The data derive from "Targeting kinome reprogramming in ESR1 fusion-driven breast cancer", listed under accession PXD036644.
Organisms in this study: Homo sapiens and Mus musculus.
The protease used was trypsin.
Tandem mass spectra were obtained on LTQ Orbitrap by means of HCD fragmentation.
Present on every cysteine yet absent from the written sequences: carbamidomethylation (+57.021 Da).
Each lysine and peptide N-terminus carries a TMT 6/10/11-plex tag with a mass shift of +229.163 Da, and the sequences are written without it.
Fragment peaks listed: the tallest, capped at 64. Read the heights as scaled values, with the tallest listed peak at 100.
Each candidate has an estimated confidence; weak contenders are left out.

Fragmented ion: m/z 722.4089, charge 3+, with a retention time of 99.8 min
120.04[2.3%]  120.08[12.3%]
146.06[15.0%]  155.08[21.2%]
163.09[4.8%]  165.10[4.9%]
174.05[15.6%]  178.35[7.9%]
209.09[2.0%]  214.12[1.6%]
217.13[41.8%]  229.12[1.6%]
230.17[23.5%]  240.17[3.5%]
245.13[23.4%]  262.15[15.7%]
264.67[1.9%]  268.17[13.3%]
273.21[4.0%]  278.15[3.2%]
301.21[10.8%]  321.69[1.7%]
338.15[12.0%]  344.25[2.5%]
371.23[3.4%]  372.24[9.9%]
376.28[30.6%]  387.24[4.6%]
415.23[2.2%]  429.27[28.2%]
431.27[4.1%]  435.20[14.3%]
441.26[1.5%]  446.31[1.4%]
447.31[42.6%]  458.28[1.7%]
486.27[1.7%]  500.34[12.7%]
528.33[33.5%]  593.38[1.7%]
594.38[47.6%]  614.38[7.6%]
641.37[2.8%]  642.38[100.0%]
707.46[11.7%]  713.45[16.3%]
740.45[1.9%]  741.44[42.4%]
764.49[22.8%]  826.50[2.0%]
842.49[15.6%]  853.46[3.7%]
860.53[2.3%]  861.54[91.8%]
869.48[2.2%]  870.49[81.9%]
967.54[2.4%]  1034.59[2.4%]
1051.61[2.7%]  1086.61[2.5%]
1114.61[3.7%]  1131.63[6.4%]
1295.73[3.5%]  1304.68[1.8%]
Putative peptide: AAGVNVEPFW(kyn)PGLFAK (strong, 90%)
Mods: oxidation to kynurenine on W10
Chemical formula: C98[13C]8H159N21[15N]2O25
Precursor error: -1.7 ppm
Cleavages seen: 15 of 15
Protein's organism: Homo sapiens
Measured neutral mass: 2164.205 Da
Identified fragments: 120.08 imm. F; 155.08 int(PG); 214.12 int(VN); 217.13 int(PF-CO); 229.12 int(VE); 230.17 cleaved tag; 245.13 int(PF); 268.17 int(PGL); 273.21 a1+; 301.21 b1+; 338.15 int(FW(kyn)); 344.25 a2+; 372.24 b2+; 376.28 y1+; 415.23 int(PGLF); 429.27 b3+; 431.27 y6++; 435.20 int(PFW(kyn)); 447.31 y2+; 486.27 int(PGLFA); 500.34 a4+; 528.33 b4+; 594.38 y3+; 614.38 a5+; 642.38 b5+; 707.46 y4+; 713.45 a6+; 741.44 b6+; 764.49 y5+; 842.49 a7+; 853.46 b7-NH3+; 861.54 y6+; 870.49 b7+; 967.54 b8+; 1034.59 y7-NH3+; 1051.61 y7+; 1086.61 a9+; 1114.61 b9+; 1295.73 y9+; 1304.68 b10+